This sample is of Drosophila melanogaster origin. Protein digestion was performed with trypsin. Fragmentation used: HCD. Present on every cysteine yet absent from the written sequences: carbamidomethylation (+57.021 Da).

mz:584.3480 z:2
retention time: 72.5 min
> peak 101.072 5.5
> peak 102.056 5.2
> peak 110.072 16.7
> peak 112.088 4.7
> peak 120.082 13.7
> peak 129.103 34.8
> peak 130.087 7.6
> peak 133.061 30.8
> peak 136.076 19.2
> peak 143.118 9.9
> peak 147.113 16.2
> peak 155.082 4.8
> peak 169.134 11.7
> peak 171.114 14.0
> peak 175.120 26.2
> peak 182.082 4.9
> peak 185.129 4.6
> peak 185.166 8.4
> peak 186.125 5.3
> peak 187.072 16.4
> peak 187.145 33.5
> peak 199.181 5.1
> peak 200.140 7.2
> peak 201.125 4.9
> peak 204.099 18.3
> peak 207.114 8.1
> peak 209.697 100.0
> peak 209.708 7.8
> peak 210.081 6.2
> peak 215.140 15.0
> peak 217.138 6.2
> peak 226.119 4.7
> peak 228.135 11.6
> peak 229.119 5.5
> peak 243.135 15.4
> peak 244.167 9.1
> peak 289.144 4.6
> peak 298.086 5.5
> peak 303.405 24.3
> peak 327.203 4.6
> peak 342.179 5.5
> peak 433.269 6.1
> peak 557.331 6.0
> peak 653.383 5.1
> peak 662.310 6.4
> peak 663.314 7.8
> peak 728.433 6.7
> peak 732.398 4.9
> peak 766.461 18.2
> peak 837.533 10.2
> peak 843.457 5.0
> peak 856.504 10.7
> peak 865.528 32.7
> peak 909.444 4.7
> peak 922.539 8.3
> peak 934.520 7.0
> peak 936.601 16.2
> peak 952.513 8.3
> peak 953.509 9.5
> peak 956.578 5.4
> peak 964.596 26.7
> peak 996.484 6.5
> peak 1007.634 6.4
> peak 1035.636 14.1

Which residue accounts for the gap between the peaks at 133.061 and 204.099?
The distance between the peaks is 71.038, which fits the residue mass of alanine (A), 71.037.

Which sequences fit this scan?
LASRPQLVVAN, probability 99%

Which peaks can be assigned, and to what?
Q immonium at 101.072 | R-NH3 immonium at 112.088 | y1 at 133.061 | b2 at 185.129 | y2-NH3 at 187.072 | y2 at 204.099 | a3 at 244.167 | b8++ at 433.269 | b7 at 766.461 | a8 at 837.533 | b8 at 865.528 | a9 at 936.601 | b9 at 964.596 | a10 at 1007.634 | b10 at 1035.636

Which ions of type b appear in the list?
b2, b7, b8, b9 and b10.

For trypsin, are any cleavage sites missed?
The peptide contains none.